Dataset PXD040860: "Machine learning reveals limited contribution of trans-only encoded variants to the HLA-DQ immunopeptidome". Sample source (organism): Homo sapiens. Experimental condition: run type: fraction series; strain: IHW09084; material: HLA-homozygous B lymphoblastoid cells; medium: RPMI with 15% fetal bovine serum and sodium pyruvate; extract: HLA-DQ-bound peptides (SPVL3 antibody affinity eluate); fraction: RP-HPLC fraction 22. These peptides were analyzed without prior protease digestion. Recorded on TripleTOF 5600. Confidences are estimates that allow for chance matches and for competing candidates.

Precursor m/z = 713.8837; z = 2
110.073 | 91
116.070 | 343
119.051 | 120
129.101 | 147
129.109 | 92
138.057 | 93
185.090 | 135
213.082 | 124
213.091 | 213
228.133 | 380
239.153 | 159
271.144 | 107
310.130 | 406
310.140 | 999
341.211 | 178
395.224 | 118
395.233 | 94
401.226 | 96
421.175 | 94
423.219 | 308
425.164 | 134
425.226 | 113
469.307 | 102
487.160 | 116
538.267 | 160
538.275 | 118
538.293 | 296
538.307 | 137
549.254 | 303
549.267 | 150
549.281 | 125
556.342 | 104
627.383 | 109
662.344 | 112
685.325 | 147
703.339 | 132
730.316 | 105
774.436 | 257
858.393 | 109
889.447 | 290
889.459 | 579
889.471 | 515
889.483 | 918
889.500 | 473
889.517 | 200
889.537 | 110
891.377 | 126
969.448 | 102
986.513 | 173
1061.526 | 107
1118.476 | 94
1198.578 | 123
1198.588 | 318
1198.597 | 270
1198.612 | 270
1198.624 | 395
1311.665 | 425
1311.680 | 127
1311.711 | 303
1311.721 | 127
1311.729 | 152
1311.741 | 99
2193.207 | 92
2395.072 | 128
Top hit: AGVIKSAFDPPDIP
Confidence in the match: 0.99
Share of listed intensity explained: 34%
Bonds covered: 10 of 13
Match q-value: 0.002
Protein: Solute carrier family 12 member 7 (SLC12A7, Q9Y666)
Taxon: Homo sapiens
Observed mass: 1425.753 Da
Peak labels: 116.07: y1, 228.13: b3, 310.14: int DPP, 341.21: b4, 423.22: y4-18, 425.16: int DPPD, 469.31: b5, 538.29: y5, 556.34: b6, 627.38: b7, 774.44: b8, 889.48: b9, 986.51: b10, 1198.61: b12, 1311.68: b13